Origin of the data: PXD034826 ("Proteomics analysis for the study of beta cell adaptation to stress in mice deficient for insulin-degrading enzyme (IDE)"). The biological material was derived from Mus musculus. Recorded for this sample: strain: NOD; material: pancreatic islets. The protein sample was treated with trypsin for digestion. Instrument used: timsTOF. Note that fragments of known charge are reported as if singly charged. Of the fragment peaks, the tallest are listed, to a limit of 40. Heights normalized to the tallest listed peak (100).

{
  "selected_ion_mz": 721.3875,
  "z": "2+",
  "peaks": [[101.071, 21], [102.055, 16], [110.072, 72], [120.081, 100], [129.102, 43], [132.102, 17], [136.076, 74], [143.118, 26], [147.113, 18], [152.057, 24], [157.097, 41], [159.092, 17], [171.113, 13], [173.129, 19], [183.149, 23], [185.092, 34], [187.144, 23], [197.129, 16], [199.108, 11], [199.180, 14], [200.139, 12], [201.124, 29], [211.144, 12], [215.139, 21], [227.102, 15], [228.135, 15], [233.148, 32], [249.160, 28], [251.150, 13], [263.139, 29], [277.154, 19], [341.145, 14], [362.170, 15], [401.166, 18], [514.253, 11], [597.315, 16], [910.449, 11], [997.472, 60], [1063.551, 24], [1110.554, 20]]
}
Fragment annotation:
132.10 → y1 +I
233.15 → y2 +T
185.09 → b2 +SP
401.17 → b4 +SE
514.25 → b5 +L
997.47 → b9
1110.55 → b10 +I
215.14 → y2-18
157.10 → a2
173.13 → int(VT-28)
201.12 → int(VT)
251.15 → int(HI)
101.07 → immonium Q
102.06 → immonium E
110.07 → immonium H
120.08 → immonium F
Proposed peptides:
#1 SPSELFAQHIVTI: secure
Mods: none | Elemental formula: C66H104N16O20 | Theoretical neutral mass: 1440.7613 Da | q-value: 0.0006 | Taxon: Mus musculus | Observed mass: 1440.760 Da